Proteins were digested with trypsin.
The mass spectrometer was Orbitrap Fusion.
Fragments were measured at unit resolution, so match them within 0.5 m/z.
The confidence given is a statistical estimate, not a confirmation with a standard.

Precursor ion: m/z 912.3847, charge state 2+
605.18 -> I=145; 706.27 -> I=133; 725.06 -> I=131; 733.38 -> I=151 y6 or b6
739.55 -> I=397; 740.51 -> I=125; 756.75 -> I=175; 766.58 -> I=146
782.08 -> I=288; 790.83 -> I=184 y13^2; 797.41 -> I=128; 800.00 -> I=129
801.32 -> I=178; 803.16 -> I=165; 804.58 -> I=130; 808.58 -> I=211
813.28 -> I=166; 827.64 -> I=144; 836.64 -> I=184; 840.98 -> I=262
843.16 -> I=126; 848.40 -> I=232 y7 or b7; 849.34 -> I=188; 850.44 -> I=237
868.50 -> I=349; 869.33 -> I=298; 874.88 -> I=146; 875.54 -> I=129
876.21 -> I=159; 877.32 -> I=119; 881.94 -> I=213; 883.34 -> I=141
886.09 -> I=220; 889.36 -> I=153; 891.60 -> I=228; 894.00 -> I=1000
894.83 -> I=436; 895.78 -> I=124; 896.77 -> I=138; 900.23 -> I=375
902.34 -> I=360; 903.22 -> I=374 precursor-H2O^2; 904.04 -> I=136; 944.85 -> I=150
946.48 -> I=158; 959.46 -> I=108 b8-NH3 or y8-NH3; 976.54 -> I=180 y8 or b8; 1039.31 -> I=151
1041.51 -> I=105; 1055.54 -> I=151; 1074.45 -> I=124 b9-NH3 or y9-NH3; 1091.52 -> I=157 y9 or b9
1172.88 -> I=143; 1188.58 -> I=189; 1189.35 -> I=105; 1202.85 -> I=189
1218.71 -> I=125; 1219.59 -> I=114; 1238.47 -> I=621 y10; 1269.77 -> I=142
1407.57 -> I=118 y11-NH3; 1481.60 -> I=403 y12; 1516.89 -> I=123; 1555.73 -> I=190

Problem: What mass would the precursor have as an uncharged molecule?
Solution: 1822.755 Da, from (m/z − 1.00728) × 2.

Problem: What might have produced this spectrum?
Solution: NEVGWFDQDENNSNR (0.99)

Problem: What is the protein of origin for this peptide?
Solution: Uncharacterized protein (KP509_14G054100, A0A8T2T7Z6), residues 800 to 814.

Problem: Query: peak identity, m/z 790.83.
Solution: m/z: 790.83 | Ion: y13^2 | Description: the last 13 residues (VGWFDQDENNSNR), charge 2+